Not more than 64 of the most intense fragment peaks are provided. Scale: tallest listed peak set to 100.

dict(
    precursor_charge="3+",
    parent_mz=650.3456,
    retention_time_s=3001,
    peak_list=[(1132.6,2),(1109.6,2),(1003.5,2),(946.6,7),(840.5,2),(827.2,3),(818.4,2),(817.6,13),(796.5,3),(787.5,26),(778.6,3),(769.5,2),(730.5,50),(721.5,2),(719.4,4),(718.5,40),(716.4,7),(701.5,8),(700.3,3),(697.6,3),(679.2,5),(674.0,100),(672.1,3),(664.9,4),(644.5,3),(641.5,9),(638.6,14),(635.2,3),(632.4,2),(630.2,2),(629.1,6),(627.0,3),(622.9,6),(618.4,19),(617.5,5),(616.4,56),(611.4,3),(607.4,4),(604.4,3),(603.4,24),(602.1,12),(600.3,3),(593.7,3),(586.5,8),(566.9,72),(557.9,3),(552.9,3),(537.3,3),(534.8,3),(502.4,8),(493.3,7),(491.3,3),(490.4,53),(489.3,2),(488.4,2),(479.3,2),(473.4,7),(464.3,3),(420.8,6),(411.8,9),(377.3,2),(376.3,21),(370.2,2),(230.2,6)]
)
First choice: (tmt)-PHM(ox)QTYEVDLNK(tmt) (confidence 0.99)
Mods: a TMT 6/10/11-plex tag on the N-terminus, oxidation on M3 and a TMT 6/10/11-plex tag on K12; Cleavages seen: 10 of 11; Protein: Succinate dehydrogenase [ubiquinone] iron-sulfur subunit, mitochondrial (SDHB, P21912); Position in protein: 56-67; Precursor neutral mass: 1948.015 Da; Stretches of unproven order: P1-H2
Ion assignments: y1 +K(tmt) 376.3; y2 +N 490.4; y3 +L 603.4; y4 +D 718.5; y5 +V 817.6; y6 +E 946.6; y7 +Y 1109.6; b2 +(tmt)-PH 464.3; b3 +M(ox) 611.4; b4^2+ +Q 370.2; b5 +T 840.5; b6 +Y 1003.5; b6^2+ 502.4; b7 +E 1132.6; b7^2+ 566.9; b8^2+ +V 616.4; b9^2+ +D 674.0; b10^2+ +L 730.5; b11^2+ +N 787.5; y4-17 701.5; b5-18^2+ 411.8; y1 isotope 377.3; y2 isotope 491.3; y3 isotope 604.4; y4 isotope 719.4; y5 isotope 818.4

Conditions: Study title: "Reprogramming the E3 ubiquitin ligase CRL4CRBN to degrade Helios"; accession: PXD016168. The sample analysed here came from Homo sapiens. Conditions of this sample: run type: fraction series; strain: Jurkat; material: cells; health: T-cell acute lymphoblastic leukemia cell line; time: 4 hours; tmt channels: vehicle (DMSO) x3, ALV1 1 µM, ALV2 1 µM; fraction: 8. Proteolysis was carried out with trypsin. Instrument used: Orbitrap Fusion Lumos. Fragmentation used: CID. Fragment m/z values are accurate only to about 0.5.